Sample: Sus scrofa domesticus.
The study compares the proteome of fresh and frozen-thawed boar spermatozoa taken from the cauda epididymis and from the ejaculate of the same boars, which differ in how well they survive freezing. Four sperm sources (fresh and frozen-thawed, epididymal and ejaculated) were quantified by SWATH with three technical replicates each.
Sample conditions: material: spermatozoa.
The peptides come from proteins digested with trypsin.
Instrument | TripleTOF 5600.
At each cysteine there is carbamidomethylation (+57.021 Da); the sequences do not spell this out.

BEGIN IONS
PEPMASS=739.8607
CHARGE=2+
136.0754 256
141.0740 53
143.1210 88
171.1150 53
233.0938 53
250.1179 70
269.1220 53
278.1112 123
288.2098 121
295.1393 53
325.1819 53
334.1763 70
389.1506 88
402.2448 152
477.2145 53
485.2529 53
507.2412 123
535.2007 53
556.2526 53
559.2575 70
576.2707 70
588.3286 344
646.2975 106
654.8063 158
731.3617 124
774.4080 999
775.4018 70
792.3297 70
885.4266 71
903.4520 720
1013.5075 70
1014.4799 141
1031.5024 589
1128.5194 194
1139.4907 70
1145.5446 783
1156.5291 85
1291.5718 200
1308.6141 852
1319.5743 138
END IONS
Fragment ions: 774.4080 y5, 1308.6141 y9, 1145.5446 y8, 903.4520 y6, 1031.5024 y7, 588.3286 y4, 136.0754 Y immonium, 1291.5718 y9-17, 1128.5194 y8-17, 654.8063 y9(2+), 402.2448 y3, 1014.4799 y7-17, 731.3617 prec-17(2+), 278.1112 int(YN), 507.2412 y7-18(2+), 646.2975 y9-17(2+), 885.4266 y6-18, 250.1179 int(YN-28), 334.1763 b3, 559.2575 b5-17, 576.2707 b5, 1013.5075 y7-18, 171.1150 b2
Best candidate: AVYNQEWWNLR (prob. 0.99)
Mass error: -2.3 ppm
Share of listed intensity explained: 84%
Bonds covered: 7 of 10
Precursor neutral mass: 1477.707 Da
Residues the ladder does not order: A1-V2, N9-R11